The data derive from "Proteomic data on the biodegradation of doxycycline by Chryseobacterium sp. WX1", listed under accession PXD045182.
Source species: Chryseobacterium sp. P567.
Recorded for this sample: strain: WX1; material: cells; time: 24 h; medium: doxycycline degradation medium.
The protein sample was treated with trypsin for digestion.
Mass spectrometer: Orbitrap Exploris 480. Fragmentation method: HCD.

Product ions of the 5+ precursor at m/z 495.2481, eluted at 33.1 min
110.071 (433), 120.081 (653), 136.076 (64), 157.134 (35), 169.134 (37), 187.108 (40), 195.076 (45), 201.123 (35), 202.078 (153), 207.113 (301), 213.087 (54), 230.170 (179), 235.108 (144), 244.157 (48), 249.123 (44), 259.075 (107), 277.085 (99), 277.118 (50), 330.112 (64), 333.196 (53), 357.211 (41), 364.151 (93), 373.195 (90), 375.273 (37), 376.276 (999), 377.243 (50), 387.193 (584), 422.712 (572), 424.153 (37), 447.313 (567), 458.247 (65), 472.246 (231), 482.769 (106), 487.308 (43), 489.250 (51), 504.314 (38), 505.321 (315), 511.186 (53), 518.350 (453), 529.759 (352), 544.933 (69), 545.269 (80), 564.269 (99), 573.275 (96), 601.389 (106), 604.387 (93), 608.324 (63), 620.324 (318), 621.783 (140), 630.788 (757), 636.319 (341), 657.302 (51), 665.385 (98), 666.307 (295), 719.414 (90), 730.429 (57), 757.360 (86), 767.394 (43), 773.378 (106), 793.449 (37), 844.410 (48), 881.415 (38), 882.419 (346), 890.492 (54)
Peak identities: 376.276 y1 +K[TMT6plex]; 447.313 y2 +A; 518.350 y3 +A; 665.385 y4 +M[Oxidation]; 333.196 y4++; 489.250 b3 +[TMT6plex]-DGS; 636.319 b4 +F; 773.378 b5 +H; 387.193 b5++; 844.410 b6 +A; 422.712 b6++; 472.246 b7++ +V; 529.759 b8++ +D; 573.275 b9++ +S; 630.788 b10++ +D; 666.307 b11++ +A; 601.389 y4-CH4SO; 730.429 y5-CH4SO; 564.269 b9-H2O++; 621.783 b10-H2O++; 657.302 b11-H2O++; 757.360 b13-H2O++; 608.324 a4; 201.123 int(LS); 207.113 int(SF-CO); 235.108 int(SF); 249.123 int(FE-CO); 259.075 int(EM[Oxidation]-H2O); 277.085 int(EM[Oxidation]); 277.118 int(FE); 364.151 int(SFE); 424.153 int(FEM[Oxidation]); 511.186 int(SFEM[Oxidation]); 110.071 imm H; 120.081 imm F; 230.170 tag ion
Top candidate: [TMT6plex]-DGSFHAVDSDALSFEM[Oxidation]AAK[TMT6plex]
Posterior probability: 0.99
Next best: -
PTMs: a TMT 6/10/11-plex tag on the N-terminus, oxidation on M16 and a TMT 6/10/11-plex tag on K19 | Chemical formula: C102[13C]8H168N24[15N]2O36S | Monoisotopic mass: 2471.2044 Da | Precursor error: -0.1 ppm | Bond coverage: 13 of 18 | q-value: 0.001 | From protein: Elongation factor G (fusA, A0A1Z3W7D5) | Residues: 581-599